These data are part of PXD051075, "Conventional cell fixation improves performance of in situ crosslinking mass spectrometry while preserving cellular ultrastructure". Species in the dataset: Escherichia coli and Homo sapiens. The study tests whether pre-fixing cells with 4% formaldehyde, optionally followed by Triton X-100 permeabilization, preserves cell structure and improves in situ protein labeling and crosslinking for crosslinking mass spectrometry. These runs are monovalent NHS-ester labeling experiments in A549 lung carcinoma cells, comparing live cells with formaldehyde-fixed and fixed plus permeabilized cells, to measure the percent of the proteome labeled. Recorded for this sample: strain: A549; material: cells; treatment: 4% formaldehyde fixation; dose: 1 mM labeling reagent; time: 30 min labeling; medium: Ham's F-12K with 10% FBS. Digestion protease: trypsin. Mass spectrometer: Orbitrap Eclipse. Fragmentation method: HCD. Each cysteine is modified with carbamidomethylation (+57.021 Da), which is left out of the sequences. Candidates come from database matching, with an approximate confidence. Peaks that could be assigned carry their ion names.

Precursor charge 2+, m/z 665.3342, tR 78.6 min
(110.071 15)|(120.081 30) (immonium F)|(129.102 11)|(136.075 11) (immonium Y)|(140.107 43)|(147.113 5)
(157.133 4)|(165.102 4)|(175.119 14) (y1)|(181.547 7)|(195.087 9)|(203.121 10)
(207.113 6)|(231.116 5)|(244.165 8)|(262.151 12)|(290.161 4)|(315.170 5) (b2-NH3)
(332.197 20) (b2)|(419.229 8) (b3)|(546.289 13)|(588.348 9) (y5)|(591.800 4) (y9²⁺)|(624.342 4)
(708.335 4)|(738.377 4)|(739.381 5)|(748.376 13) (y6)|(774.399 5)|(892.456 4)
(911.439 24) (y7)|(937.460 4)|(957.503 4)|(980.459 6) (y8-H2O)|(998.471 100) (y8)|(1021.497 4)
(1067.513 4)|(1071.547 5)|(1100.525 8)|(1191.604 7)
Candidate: FK(+56.03)SYCSNLVR
Assignment confidence: fairly confident, 90%
Formula: C59H92N16O17S | Calculated monoisotopic mass: 1328.6547 Da | Mass error: -0.6 ppm | Backbone bonds with an ion: 6 of 9 | Source protein: FACT complex subunit SPT16 (SUPT16H, Q9Y5B9) | Location: 279-288 | Taxon: Homo sapiens | Measured neutral mass: 1328.654 Da